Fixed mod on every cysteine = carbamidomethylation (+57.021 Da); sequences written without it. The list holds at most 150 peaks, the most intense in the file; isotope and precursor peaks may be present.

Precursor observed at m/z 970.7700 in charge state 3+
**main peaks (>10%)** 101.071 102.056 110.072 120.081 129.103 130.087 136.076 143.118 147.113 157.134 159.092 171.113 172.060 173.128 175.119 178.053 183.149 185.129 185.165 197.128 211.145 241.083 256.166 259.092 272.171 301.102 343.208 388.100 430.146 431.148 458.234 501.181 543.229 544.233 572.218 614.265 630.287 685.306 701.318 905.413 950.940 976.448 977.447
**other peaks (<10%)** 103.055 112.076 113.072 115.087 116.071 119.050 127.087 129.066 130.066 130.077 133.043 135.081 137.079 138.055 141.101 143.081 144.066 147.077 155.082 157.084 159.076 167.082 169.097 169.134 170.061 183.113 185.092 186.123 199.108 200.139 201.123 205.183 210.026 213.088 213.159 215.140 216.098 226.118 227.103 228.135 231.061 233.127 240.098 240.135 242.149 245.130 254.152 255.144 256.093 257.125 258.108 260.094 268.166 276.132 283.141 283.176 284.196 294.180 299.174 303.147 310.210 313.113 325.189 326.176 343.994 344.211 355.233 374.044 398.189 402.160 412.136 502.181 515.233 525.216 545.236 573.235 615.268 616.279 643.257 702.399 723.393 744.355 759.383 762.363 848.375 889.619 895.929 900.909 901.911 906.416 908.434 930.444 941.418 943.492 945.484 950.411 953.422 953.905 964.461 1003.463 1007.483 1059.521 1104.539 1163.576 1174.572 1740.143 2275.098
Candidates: {"(ac)-MDDDIAALVVDNGSGMCKAGFAGDDAPR": "90%"}
PTMs: acetylation on the N-terminus; Elemental formula: C119H188N34O45S3; Mass error: +8.6 ppm; Intensity explained: 22%; From protein: Actin, cytoplasmic 1 (ACTB, P60709); Protein positions: 1-28; Protein's organism: Homo sapiens; Measured neutral mass: 2909.288 Da; Residues the ladder does not order: M1-C17, G20-F21, G23-D24
Peak assignments:
120.08: imm(F)
133.04: imm(C(cam))
175.12: y1
255.14: y2-NH3
256.17: internal-IAA
272.17: y2
276.13: internal-AGF
284.20: internal-ALV
343.21: y3
344.21: y3 M+1
355.23: internal-AALV
458.23: y4
630.29: y6
701.32: y7
905.41: y9
906.42: y9 M+1
953.91: y19-H2O++
976.45: y10
977.45: y10 M+1
1104.54: y11

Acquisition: Biological source: Homo sapiens. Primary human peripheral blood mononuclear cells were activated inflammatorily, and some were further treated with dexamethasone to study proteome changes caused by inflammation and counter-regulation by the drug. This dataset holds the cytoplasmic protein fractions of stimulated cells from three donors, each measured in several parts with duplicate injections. Conditions of this sample: material: peripheral blood mononuclear cells; treatment: inflammatory stimulation; extract: cytoplasmic protein fraction; method: Q Exactive, shotgun LC-MS/MS. The peptides come from proteins digested with trypsin. Peptides were fragmented with HCD.